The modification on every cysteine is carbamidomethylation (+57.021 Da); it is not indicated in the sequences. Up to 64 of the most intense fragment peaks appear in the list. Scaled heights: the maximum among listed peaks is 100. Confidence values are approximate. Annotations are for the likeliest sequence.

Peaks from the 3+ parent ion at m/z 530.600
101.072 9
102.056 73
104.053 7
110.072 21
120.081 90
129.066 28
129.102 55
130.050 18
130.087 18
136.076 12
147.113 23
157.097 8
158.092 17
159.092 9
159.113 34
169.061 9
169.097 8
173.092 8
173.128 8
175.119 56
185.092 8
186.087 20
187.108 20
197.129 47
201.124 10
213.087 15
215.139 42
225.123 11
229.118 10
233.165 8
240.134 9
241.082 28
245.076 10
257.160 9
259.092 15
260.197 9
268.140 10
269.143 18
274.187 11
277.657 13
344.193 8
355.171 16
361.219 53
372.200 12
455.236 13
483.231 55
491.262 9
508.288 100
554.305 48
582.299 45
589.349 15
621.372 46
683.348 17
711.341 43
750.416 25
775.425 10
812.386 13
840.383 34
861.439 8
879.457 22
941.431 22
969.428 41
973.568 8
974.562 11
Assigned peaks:
y1 +R	175.119
y2 +V	274.187
y3 +S	361.219
y4 +F	508.288
y5 +L	621.372
y6 +E	750.416
y7 +E	879.457
b2 +[-17.0265]-QR	268.140
b3 +S	355.171
b4 +Q	483.231
b5 +V	582.299
b6 +E	711.341
b7 +E	840.383
b8 +E	969.428
y1-NH3	158.092
y2-NH3	257.160
y3-NH3	344.193
y4-NH3	491.262
y7-H2O	861.439
a4	455.236
a5	554.305
a6	683.348
a7	812.386
a8	941.431
internal SV-CO	159.113
internal SV-H2O	169.097
internal SV	187.108
internal VE-CO	201.124
internal VE	229.118
internal EE-H2O	241.082
internal EE	259.092
internal RSQ	372.200
immonium Q	101.072
immonium E	102.056
immonium F	120.081
ID: [-17.0265]-QRSQVEEELFSVR
How sure: 99%
Modifications: cyclisation to pyroglutamate on the N-terminus; Elemental formula: C68H108N20O24; Calculated mass: 1588.7845 Da; Matched intensity: 68%; From protein: Plectin (PLEC, Q15149); Location: 2359-2371; Order not fixed by the main ion series: Q1-R2

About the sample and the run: Taxonomy: Homo sapiens. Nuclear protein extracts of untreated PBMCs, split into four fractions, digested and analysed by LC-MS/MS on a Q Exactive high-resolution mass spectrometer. Experimental condition: material: peripheral blood mononuclear cells; treatment: untreated control; extract: nuclear proteins; method: Q Exactive LC-MS/MS. Cleaved with trypsin. For these spectra the fragmentation method was HCD.